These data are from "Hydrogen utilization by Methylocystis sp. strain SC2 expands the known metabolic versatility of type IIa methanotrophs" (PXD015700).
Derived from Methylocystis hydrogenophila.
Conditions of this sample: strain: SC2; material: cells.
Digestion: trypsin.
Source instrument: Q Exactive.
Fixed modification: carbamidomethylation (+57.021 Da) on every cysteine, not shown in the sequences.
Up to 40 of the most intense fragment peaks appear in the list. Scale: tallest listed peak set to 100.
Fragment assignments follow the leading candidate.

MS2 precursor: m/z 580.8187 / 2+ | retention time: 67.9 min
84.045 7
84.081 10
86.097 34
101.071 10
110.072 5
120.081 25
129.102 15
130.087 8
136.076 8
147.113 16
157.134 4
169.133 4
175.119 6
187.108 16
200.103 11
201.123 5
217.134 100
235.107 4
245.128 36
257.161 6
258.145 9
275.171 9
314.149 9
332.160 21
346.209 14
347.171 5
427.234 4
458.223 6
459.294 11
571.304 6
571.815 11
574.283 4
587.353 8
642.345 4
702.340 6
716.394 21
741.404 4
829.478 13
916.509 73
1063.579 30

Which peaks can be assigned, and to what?
84.05 (imm E-H2O); 84.08 (imm K-NH3); 86.10 (imm L/I); 101.07 (imm Q); 120.08 (imm F); 129.10 (y1-H2O); 130.09 (y1-NH3); 147.11 (y1); 200.10 (AQ internal); 201.12 (SI internal); 217.13 (a2); 235.11 (FS internal); 245.13 (b2); 257.16 (y2-H2O); 258.15 (y2-NH3); 275.17 (y2); 314.15 (b3-H2O); 332.16 (b3); 346.21 (y3); 427.23 (b4-H2O); 458.22 (SIEQ internal); 459.29 (y4); 571.82 (precursor-H2O(2+)); 574.28 (b5); 587.35 (y5); 702.34 (b6); 716.39 (y6); 829.48 (y7); 916.51 (y8); 1063.58 (y9)

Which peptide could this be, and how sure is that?
  PFSIEQLAQK - firm

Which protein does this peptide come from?
histidine kinase (F7D13_05890, A0ABX6EMG4, Methylocystis rosea), residues 569 to 578; number of other genes with the same peptide: 1.